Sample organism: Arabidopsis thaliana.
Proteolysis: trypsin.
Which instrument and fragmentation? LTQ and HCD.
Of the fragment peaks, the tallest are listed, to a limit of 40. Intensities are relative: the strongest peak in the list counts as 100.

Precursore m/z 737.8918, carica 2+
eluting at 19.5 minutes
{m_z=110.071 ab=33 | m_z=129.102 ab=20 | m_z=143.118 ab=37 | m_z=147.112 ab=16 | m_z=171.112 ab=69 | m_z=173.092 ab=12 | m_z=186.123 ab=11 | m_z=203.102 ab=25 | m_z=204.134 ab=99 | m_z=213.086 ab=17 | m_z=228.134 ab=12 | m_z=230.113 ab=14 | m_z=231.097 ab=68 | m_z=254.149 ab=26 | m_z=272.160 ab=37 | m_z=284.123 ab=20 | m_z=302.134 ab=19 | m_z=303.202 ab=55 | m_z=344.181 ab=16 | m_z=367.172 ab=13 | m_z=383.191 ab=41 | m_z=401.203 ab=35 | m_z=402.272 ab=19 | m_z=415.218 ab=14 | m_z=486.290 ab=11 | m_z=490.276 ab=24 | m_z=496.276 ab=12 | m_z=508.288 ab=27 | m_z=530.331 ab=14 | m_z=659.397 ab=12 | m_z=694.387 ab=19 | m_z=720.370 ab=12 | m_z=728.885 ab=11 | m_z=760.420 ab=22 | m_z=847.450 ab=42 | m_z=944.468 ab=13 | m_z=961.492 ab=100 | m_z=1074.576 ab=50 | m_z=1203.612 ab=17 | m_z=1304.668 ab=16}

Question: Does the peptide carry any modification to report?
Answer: No reportable modification.

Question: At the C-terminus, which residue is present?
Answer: Lysine, written K.

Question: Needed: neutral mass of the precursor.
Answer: 1473.769 Da, obtained as 2 × (m/z − 1.00728).

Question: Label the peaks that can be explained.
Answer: [(147.112, "y1 +K"), (204.134, "y2 +G"), (303.202, "y3 +V"), (402.272, "y4 +V"), (530.331, "y5 +Q"), (760.420, "y7 +TE"), (847.450, "y8 +S"), (961.492, "y9 +N"), (1074.576, "y10 +I"), (1203.612, "y11 +E"), (1304.668, "y12 +T"), (171.112, "b2 +VA"), (272.160, "b3 +T"), (401.203, "b4 +E"), (129.102, "y1-H2O"), (186.123, "y2-H2O"), (944.468, "y9-NH3"), (254.149, "b3-H2O"), (383.191, "b4-H2O"), (496.276, "b5-H2O"), (143.118, "a2"), (728.885, "prec-H2O²⁺"), (173.092, "internal-AT"), (203.102, "internal-TE-CO"), (213.086, "internal-TE-H2O"), (228.134, "internal-IN"), (231.097, "internal-TE"), (284.123, "internal-ATE-H2O"), (302.134, "internal-ATE"), (344.181, "internal-TEI"), (415.218, "internal-ATEI")]

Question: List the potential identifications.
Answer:
1. VATEINSTEQVVGK | near certain